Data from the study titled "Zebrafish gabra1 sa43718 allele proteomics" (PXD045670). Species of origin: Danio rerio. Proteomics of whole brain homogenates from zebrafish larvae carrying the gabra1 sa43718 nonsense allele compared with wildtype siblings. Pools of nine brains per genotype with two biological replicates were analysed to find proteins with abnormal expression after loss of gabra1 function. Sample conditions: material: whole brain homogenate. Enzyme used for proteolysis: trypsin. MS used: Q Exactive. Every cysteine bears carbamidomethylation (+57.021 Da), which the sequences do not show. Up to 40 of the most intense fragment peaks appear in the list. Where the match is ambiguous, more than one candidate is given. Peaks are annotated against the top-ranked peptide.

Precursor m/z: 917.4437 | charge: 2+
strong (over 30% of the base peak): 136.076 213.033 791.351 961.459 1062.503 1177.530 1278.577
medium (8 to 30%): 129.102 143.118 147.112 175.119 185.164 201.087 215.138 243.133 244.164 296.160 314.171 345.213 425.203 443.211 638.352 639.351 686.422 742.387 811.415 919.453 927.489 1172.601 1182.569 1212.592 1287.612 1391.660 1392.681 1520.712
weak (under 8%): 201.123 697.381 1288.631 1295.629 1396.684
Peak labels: 175.12 = y1 +R | 791.35 = y7 | 961.46 = y9 +GL | 1062.50 = y10 +T | 1177.53 = y11 +D | 1278.58 = y12 +T | 1391.66 = y13 +L | 1520.71 = y14 +E | 201.09 = b2 +EA | 314.17 = b3 +L | 443.21 = b4 +E | 296.16 = b3-H2O | 425.20 = b4-H2O | 215.14 = internal-LT | 243.13 = internal-LE
Top candidate: EALELTDTGLPSSSEER
Probability correct: 0.99
Modified residues: none
Elemental formula: C75H124N20O33
Calculated monoisotopic mass: 1832.8640 Da
Precursor error: +4.8 ppm
Share of listed intensity explained: 53%
Protein match: Cytoplasmic dynein 1 heavy chain 1 (dync1h1, Q2LEK1)
Precursor neutral mass: 1832.873 Da